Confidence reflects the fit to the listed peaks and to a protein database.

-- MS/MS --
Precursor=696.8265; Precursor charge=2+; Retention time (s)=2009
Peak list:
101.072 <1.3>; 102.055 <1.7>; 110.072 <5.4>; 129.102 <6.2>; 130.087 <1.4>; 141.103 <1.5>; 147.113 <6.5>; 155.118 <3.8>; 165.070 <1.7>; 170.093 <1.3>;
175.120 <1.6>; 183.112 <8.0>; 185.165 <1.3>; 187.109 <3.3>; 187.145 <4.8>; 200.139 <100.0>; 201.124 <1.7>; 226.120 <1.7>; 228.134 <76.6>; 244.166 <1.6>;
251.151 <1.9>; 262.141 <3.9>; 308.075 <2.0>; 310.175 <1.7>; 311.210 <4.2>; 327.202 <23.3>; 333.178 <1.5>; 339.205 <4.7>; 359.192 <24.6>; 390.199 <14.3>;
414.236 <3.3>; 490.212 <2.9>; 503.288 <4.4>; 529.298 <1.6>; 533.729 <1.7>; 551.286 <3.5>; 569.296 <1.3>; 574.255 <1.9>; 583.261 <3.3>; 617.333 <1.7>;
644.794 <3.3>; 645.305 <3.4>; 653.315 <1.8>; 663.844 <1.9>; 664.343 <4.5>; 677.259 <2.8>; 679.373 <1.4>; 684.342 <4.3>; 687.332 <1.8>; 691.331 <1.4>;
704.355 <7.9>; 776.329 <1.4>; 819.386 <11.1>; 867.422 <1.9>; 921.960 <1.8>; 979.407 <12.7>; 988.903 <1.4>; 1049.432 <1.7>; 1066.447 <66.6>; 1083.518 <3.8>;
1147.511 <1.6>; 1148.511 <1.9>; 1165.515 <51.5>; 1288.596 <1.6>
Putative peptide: NIVSC[+57.0215]DSNIGADK
Probability: 0.99
PTMs: carbamidomethylation on C5
Elemental formula: C55H93N17O23S
Calculated mass: 1391.6351 Da
Cleavages seen: 11 of 12
Protein match: Zinc finger protein 280D (ZNF280D, Q6N043)
Position in protein: 823-835
Taxon: Homo sapiens
Fragment assignments: 129.10 is y(1)-H2O | 130.09 is y(1)-NH3 | 147.11 is y(1) | 187.11 is internal VS | 200.14 is a(2) | 228.13 is b(2) | 262.14 is y(2) | 310.18 is b(3)-NH3 | 327.20 is b(3) | 333.18 is y(3) | 390.20 is y(4) | 414.24 is b(4) | 490.21 is y(9)++ | 503.29 is y(5) | 533.73 is y(10)++ | 583.26 is y(11)++ | 617.33 is y(6) | 687.33 is y(7)-NH3 | 704.36 is y(7) | 776.33 is b(7) | 819.39 is y(8) | 979.41 is y(9) | 1049.43 is y(10)-NH3 | 1066.45 is y(10) | 1147.51 is y(11)-H2O | 1148.51 is y(11)-H2O iso1 | 1165.52 is y(11)

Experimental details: The sample was obtained from Homo sapiens. Sample conditions: strain: U2OS; treatment: untreated; time: 0 h; extract: His10-SUMO-2 conjugate purification (denaturing). enzyme=trypsin. Ions fragmented via HCD.